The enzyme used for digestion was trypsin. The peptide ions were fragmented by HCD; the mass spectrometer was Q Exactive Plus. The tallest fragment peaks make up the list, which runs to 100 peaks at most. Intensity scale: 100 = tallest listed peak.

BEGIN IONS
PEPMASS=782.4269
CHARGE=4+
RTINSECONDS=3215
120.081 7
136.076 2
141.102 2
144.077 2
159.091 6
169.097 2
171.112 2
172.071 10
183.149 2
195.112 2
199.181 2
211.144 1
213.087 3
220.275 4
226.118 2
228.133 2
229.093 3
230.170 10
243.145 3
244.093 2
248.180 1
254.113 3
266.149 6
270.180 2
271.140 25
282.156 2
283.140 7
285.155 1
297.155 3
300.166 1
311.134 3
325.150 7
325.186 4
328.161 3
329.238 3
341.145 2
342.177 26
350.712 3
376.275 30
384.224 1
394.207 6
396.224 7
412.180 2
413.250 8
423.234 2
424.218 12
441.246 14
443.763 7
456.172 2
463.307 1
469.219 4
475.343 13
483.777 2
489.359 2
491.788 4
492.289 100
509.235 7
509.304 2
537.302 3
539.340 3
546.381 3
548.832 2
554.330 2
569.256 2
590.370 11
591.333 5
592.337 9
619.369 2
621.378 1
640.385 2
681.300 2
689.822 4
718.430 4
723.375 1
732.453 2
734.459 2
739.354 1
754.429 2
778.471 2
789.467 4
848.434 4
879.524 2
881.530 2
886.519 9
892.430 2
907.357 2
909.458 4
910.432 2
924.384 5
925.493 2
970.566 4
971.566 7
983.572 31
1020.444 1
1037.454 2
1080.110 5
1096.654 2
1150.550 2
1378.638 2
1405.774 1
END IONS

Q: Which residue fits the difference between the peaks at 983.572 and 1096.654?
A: The spacing comes out at 113.082. That corresponds to leucine or isoleucine (L/I), residue mass 113.084.

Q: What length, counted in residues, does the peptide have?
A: 28 amino acid residues.

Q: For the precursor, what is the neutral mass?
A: 3125.678 Da, from (m/z − 1.00728) × 4.

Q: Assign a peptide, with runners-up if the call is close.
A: NGVAVPANWPDNELIGNGVIIPPAQDVK[+229.1629] - 0.99

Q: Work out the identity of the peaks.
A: [(492.289, "y7^2"), (983.572, "y7"), (376.275, "y1"), (342.177, "b4"), (271.140, "b3"), (441.246, "b5"), (475.343, "y2"), (424.218, "b5-NH3"), (590.370, "y3"), (172.071, "b2"), (230.170, "tag ion"), (886.519, "y6"), (413.250, "a5"), (443.763, "y6^2"), (509.235, "internal-PPAQD"), (325.150, "b4-NH3"), (283.140, "internal-PAN"), (266.149, "internal-PPA"), (159.091, "W immonium"), (394.207, "internal-PPAQ"), (469.219, "internal-PANW"), (718.430, "y4"), (789.467, "y5"), (909.458, "b9"), (243.145, "a3"), (350.712, "y4-H2O^2"), (229.093, "internal-GNG"), (213.087, "internal-PD"), (254.113, "b3-NH3"), (297.155, "internal-PAQ"), (328.161, "internal-GNGV"), (569.256, "internal-PDNEL"), (483.777, "y7-NH3^2"), (456.172, "internal-PDNE"), (244.093, "internal-NE"), (195.112, "internal-PP"), (270.180, "internal-VAV"), (169.097, "internal-PA"), (892.430, "b9-NH3"), (1096.654, "y8"), (548.832, "y8^2"), (228.133, "internal-GVA"), (183.149, "internal-IP-CO"), (141.102, "internal-PA-CO"), (171.112, "internal-VA"), (412.180, "internal-PAQD"), (681.300, "internal-PANWPD"), (144.077, "a2"), (423.234, "b5-H2O"), (285.155, "internal-IGN"), (211.144, "internal-IP"), (723.375, "b8"), (384.224, "internal-NGVI")]

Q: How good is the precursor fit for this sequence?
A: With a calculated m/z of 782.4251, the error comes to +2.3 ppm.

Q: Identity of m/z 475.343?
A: m/z 475.343 represents y2, namely the last 2 residues (VK), charge 1+.

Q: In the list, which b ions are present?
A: b2, b3, b4, b5, b8 and b9.